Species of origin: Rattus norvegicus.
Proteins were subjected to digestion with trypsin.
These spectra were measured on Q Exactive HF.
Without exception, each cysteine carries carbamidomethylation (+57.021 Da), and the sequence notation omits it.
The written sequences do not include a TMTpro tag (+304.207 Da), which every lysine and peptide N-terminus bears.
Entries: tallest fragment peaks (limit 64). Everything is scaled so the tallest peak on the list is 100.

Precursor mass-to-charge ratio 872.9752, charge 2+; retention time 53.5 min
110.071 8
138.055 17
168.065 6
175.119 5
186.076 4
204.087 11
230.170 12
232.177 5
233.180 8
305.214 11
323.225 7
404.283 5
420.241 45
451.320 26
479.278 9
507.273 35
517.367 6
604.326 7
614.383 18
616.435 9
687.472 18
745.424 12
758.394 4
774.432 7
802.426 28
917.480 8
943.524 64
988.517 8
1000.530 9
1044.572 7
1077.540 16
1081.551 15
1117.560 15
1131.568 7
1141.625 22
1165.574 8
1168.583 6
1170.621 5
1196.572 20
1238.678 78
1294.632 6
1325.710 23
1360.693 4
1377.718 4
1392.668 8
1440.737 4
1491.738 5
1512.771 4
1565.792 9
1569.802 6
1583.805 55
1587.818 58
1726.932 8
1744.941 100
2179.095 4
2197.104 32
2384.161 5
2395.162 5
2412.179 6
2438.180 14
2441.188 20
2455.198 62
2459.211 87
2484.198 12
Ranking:
1. DSPPTPTMYK (confident)
Theoretical neutral mass: 1743.9363 Da; Mass error: -0.2 ppm; Backbone bonds with an ion: 8 of 9; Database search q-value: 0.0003; Protein match: Palmitoyltransferase ZDHHC5 (Zdhhc5, Q2THW7); Protein positions: 344-353; Observed mass: 1743.936 Da
Fragment annotation:
* 451.320 = y1 +K
* 614.383 = y2 +Y
* 745.424 = y3 +M
* 943.524 = y5 +PT
* 1044.572 = y6 +T
* 1141.625 = y7 +P
* 1238.678 = y8 +P
* 1325.710 = y9 +S
* 420.241 = b1 +D
* 507.273 = b2 +S
* 604.326 = b3 +P
* 802.426 = b5 +PT
* 1000.530 = b7 +PT
* 1131.568 = b8 +M
* 1294.632 = b9 +Y
* 479.278 = a2
* 774.432 = a5
* 1744.941 = prec
* 305.214 = tag ion